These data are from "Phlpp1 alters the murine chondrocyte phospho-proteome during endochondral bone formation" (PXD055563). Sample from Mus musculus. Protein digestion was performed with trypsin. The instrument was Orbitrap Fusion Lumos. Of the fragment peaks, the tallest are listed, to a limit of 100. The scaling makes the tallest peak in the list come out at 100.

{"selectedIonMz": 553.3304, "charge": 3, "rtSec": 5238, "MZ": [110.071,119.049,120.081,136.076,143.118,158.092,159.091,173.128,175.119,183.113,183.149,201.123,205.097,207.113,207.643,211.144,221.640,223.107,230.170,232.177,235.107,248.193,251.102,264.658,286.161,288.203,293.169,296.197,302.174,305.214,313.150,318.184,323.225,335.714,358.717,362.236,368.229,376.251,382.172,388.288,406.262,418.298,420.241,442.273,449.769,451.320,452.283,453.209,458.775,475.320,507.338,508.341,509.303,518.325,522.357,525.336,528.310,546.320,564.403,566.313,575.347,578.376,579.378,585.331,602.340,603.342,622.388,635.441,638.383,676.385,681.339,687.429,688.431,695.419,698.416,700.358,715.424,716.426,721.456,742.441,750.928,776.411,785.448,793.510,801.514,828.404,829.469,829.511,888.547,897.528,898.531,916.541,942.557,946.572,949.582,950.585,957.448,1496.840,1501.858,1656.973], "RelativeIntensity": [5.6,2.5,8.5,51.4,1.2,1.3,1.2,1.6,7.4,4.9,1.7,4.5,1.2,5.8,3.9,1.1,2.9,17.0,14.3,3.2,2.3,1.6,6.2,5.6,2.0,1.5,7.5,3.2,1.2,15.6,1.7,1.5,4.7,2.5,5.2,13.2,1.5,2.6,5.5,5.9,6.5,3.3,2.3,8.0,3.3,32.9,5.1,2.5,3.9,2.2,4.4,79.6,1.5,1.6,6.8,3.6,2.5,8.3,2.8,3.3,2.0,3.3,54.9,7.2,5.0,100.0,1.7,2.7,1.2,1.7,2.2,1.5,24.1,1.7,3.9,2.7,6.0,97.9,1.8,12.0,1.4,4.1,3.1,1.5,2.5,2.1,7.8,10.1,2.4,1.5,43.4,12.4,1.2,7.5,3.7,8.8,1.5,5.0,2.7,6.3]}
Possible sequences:
1. [TMTpro]-GPSGLLSYAGK[TMTpro] (confidence 0.99)
PTMs: a TMTpro tag on the N-terminus and a TMTpro tag on K11 | Bond coverage: 9 of 10 | From protein: NADH-cytochrome b5 reductase 1 (Cyb5r1, Q9DB73) | Species: Mus musculus | Measured neutral mass: 1656.969 Da | Stretches of unproven order: P2-S3
Assignments:
y1 +K[TMTpro] 451.320
y2 +G 508.341
y3 +A 579.378
y4 +Y 742.441
y5 +S 829.469
y6 +L 942.557
b1 +[TMTpro]-G 362.236
b3 +PS 546.320
b4 +G 603.342
b5 +L 716.426
b6 +L 829.511
b7 +S 916.541
b3-H2O 528.310
b4-H2O 585.331
b5-H2O 698.416
b7-H2O 898.531
a3 518.325
a4 575.347
a5 688.431
a6 801.514
a7 888.547
LS-CO internal 173.128
LS-H2O internal 183.113
LS internal 201.123
YA-CO internal 207.113
SY-CO internal 223.107
YA internal 235.107
SY internal 251.102
immonium Y 136.076
whole tag 305.214
Further peaks fit a co-eluting peptide: [TMTpro]-HEEEFDLFMR [z=3] - y1 175.119, y4 566.313, y5 681.339, b3 700.358, y6 828.404, y7 957.448